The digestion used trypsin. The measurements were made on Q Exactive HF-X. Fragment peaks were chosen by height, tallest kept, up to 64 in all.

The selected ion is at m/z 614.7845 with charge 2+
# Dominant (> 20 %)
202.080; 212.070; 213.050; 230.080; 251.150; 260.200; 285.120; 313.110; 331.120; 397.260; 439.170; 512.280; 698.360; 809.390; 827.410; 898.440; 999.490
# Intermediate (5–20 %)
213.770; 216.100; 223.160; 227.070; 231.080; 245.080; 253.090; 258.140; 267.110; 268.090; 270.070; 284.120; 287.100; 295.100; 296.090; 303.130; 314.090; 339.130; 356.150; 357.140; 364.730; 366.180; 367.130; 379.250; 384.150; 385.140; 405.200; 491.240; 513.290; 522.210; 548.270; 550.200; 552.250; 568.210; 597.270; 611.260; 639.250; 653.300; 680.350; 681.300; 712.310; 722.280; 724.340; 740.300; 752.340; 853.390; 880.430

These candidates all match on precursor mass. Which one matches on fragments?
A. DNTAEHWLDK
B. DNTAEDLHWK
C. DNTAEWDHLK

Answer: C

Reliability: 99%
Peak annotations:
b2 230.080
b3-H2O 313.110
y7 898.440
y5 698.360
y6 827.410
y3 397.260
b3 331.120
y8 999.490
y4 512.280
y6-H2O 809.390
internal HL 251.150
b2-NH3 213.050
a2 202.080
y2 260.200
internal WDH 439.170
b2-H2O 212.070
b4-H2O 384.150
y8-H2O++ 491.240
internal DHL 366.180
b4-NH3 385.140
a3 303.130
y6-H2O++ 405.200
y7-H2O 880.430
y9-H2O++ 548.270
y5-H2O 680.350
internal NT 216.100